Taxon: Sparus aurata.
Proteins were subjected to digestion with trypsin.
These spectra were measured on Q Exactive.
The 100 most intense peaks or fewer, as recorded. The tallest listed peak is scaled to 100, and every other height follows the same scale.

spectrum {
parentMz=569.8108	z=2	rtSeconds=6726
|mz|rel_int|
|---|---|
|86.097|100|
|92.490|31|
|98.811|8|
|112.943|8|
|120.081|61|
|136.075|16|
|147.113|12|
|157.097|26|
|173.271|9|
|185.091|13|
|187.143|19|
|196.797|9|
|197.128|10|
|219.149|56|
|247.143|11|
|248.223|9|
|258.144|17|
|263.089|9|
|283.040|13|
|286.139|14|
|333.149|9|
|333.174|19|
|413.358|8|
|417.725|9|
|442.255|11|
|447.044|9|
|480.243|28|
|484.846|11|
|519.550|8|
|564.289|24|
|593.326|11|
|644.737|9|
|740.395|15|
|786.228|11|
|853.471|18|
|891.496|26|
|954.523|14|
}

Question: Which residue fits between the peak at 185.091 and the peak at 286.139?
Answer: A residue mass of 101.048, that of threonine (T), matches the observed gap of 101.048.

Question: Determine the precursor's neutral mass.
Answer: A neutral mass of 1137.607 Da follows from (m/z − 1.00728) × 2.

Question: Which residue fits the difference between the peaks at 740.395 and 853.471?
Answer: The gap comes to 113.076. The residue that fits is leucine or isoleucine (L/I), residue mass 113.084.

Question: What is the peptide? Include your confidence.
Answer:
* SPTLFIFGEK (prob. 99%)

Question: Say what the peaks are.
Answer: y1 147.113; y3 333.174; y4 480.243; y5 593.326; y6 740.395; y7 853.471; y8 954.523; b2 185.091; b3 286.139; a2 157.097; a3 258.144; imm. L/I 86.097; imm. F 120.081